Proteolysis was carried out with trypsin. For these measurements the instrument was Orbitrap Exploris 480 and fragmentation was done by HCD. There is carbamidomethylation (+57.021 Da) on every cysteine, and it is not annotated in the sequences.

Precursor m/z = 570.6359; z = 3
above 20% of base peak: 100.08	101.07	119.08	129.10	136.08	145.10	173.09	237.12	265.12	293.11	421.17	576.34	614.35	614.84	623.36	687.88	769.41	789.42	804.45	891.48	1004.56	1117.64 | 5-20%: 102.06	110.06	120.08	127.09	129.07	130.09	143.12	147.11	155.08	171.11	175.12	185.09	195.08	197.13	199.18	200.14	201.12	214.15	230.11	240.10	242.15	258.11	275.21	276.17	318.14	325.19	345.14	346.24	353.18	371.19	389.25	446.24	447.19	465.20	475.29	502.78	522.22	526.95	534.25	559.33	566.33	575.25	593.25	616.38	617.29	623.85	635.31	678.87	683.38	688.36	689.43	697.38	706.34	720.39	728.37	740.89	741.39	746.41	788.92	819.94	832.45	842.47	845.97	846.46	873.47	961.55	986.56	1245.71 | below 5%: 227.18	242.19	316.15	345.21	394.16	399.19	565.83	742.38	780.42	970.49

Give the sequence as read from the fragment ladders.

The uncharged mass of the precursor at m/z 570.6359 (3+) is 1708.886 Da.

y ladder, starting at 19.018 for water plus a proton, read from the C-terminus:
y1 147.11: +128.09 = K
y2 275.21: +128.10 = K
y3 346.24: +71.03 = A
y4 475.29: +129.05 = E
y5 576.34: +101.05 = T
y6 689.43: +113.09 = L/I
y7 804.45: +115.02 = D
y8 891.48: +87.03 = S
y9 1004.56: +113.08 = L/I
y10 1117.64: +113.08 = L/I
y11 1245.71: +128.07 = Q
Taking the last y ion from MH+ leaves 464.18 = residues left unassigned

The b series is read from the N-terminus and starts from a proton (1.007):
b2 173.09: +172.08 = maybe A + T; order not shown
b4 465.20: +292.11 = maybe E + Y; order not shown
b5 593.25: +128.05 = Q
b6 706.34: +113.09 = L/I

These singly charged ions give only part of the sequence: (172.08 Da)(292.11 Da)QLLSDLTEAKK. L stands for leucine or isoleucine, which have the same mass.

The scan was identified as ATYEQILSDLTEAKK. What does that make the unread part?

Gap 172.08 -> AT (172.085)
Gap 292.11 -> YE (292.106)
Whole peptide: calculated 1708.888 Da, measured 1708.886.

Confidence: 99%
Interpreted peaks: {"101.07": "imm Q", "102.06": "imm E", "129.10": "y1-H2O", "130.09": "y1-NH3", "136.08": "imm Y", "145.10": "a2", "147.11": "y1", "155.08": "b2-H2O", "173.09": "b2", "199.18": "internal-IL-CO", "200.14": "internal-AK", "201.12": "internal-LS", "214.15": "internal-QI-CO", "227.18": "internal-IL", "230.11": "internal-EQ-CO", "237.12": "internal-TY-CO", "240.10": "internal-EQ-H2O", "242.15": "internal-QI", "258.11": "internal-EQ", "265.12": "internal-TY", "275.21": "y2", "293.11": "internal-YE", "316.15": "internal-LSD", "318.14": "b3-H2O", "345.21": "y6++", "346.24": "y3", "353.18": "internal-EQI-H2O", "371.19": "internal-EQI", "394.16": "internal-TYE", "421.17": "internal-YEQ", "446.24": "y8++", "447.19": "b4-H2O", "465.20": "b4", "475.29": "y4", "502.78": "y9++", "522.22": "internal-TYEQ", "534.25": "internal-YEQI", "559.33": "y10++", "575.25": "b5-H2O", "576.34": "y5", "593.25": "b5", "614.35": "y11-H2O++", "614.84": "y11-NH3++", "623.36": "y11++", "678.87": "y12-H2O++", "687.88": "y12++", "689.43": "y6", "706.34": "b6", "769.41": "y13++", "804.45": "y7", "819.94": "y14++", "873.47": "y8-H2O", "891.48": "y8", "986.56": "y9-H2O", "1004.56": "y9", "1117.64": "y10", "1245.71": "y11"}